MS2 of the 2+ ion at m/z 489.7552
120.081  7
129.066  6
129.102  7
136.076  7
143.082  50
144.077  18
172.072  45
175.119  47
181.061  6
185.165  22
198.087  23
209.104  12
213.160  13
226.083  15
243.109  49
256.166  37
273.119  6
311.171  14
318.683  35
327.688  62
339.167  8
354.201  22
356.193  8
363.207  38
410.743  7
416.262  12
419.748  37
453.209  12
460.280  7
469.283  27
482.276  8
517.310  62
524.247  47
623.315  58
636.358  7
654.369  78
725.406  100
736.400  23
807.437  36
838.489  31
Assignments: 175.119 = y1 +R; 453.209 = y3 +YD; 524.247 = y4 +A; 623.315 = y5 +V; 736.400 = y6 +L; 807.437 = y7 +A; 172.072 = b1 +(carb)-Q; 243.109 = b2 +A; 356.193 = b3 +L; 273.119 = y2-17; 226.083 = b2-17; 339.167 = b3-17; 144.077 = a1; 136.076 = imm(Y)
What it could be:
1. (carb)-QALVAYDR	0.85
Modified residues: carbamylation on the N-terminus
Error: +2.9 ppm

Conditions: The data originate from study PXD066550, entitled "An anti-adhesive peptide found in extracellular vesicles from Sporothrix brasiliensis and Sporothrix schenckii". Organism: Sporothrix sp. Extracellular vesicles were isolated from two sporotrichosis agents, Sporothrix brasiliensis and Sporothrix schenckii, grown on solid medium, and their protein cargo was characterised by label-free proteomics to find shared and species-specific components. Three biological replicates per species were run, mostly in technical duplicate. The proteins underwent trypsin digestion. Peptides were fragmented with HCD and the spectra were recorded on Orbitrap Exploris 480.